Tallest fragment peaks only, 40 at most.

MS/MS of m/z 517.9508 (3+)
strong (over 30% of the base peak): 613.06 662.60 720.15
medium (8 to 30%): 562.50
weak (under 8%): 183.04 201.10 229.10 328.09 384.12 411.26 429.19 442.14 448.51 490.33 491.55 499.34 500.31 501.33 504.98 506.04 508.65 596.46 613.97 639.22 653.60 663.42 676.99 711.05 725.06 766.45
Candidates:
#1 LDVTDLEGIAAVAHK, 99%
Elemental formula: C68H114N18O23 | Precursor mass error: +0.1 ppm | Share of listed intensity explained: 87% | Neutral mass: 1550.831 Da | Order not fixed by the main ion series: L6-E7, G8-K15
Peak identities: 662.60 (y13 2+) | 613.06 (y12 2+) | 720.15 (y14 2+) | 562.50 (y11 2+) | 229.10 (b2) | 504.98 (y10 2+) | 711.05 (y14-H2O 2+) | 653.60 (y13-H2O 2+) | 201.10 (a2) | 442.14 (y13 3+) | 766.45 (y8)

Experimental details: The protease here was trypsin. Data were collected with CID fragmentation on LTQ Orbitrap Velos. The fragment scans are low resolution (about ±0.5 m/z).